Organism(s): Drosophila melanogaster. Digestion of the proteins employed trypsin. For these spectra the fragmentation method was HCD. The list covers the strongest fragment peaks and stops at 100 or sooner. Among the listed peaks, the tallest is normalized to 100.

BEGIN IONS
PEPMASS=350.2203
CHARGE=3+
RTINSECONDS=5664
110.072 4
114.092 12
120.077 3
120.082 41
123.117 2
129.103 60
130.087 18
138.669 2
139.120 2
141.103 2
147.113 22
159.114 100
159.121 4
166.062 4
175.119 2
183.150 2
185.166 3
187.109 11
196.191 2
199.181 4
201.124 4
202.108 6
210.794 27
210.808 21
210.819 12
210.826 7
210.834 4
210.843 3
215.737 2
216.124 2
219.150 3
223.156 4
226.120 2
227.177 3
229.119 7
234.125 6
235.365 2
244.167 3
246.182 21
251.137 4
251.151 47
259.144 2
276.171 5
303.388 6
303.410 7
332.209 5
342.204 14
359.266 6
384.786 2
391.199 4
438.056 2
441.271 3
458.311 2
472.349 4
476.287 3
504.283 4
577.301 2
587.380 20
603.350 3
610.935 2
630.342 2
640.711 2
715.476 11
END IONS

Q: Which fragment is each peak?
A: 159.114: a2 | 129.103: y1-H2O | 120.082: imm F | 147.113: y1 | 246.182: y2 | 587.380: y5 | 130.087: y1-NH3 | 342.204: int. DLI | 715.476: y6 | 187.109: b2 | 229.119: int. DL | 359.266: y3 | 276.171: int. FK | 391.199: int. FKD | 504.283: int. FKDL | 199.181: int. LI-CO | 201.124: int. DL-CO | 472.349: y4 | 227.177: int. LI | 441.271: int. DLIV | 577.301: b5

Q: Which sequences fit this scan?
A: SVFKDLIVK (secure)

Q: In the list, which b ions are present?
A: b2 and b5.

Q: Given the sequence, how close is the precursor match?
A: The expected m/z is 350.2182, making the error +5.9 ppm.

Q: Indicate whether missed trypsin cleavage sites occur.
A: The chain stayed uncut after K4, which makes 1.

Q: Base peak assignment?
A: The m/z 159.114 peak is a2, meaning the first 2 residues (SV), charge 1+, minus CO.